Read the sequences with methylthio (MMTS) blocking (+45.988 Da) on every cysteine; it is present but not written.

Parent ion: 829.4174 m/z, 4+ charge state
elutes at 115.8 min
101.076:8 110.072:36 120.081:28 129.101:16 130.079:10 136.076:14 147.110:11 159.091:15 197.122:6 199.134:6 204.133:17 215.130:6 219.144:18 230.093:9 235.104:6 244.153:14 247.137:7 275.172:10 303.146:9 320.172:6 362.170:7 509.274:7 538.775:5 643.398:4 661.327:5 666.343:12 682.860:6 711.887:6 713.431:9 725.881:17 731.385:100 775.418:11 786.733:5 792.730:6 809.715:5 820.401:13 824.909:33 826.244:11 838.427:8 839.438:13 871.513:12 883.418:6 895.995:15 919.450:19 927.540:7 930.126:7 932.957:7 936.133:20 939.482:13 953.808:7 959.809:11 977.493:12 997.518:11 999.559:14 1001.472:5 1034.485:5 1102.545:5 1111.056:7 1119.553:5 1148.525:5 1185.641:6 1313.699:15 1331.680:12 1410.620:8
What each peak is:
110.072	immonium H
129.101	y1-H2O
136.076	immonium Y
147.110	y1
159.091	immonium W
204.133	y2
275.172	y3
303.146	b2-NH3
320.172	b2
509.274	y5
538.775	y10++
643.398	b5
661.327	y13++
725.881	b11++
775.418	b12++
792.730	b20+++
824.909	precursor-H2O++++
838.427	y8
871.513	b7
883.418	y17++
932.957	y18++
936.133	b24+++
939.482	y9
959.809	b25+++
997.518	b16++
999.559	b8
1001.472	y19++
1111.056	b19-H2O++
1185.641	b9
1313.699	b10
Sequence: YRPLILDQWQHVELSDGTSHTITDAYAGK - 99%
Theoretical neutral mass: 3313.6368 Da | Precursor error: +1.1 ppm | Share of listed intensity explained: 46% | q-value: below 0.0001 | Protein match: Ciliary neurotrophic factor receptor subunit alpha (CNTFR, P51641) | Taxon: Gallus gallus | Observed mass: 3313.640 Da | Residues the ladder does not order: Y1-R2, P3-I5, L6-D7, E13-D16, G17-S19, I22-D24

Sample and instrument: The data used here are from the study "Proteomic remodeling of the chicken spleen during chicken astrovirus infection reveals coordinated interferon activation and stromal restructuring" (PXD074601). organism=Gallus gallus. Sample conditions: strain: specific-pathogen-free White Leghorn; material: spleen; time: 4 days post-infection. Digested with trypsin. The instrument was Q Exactive.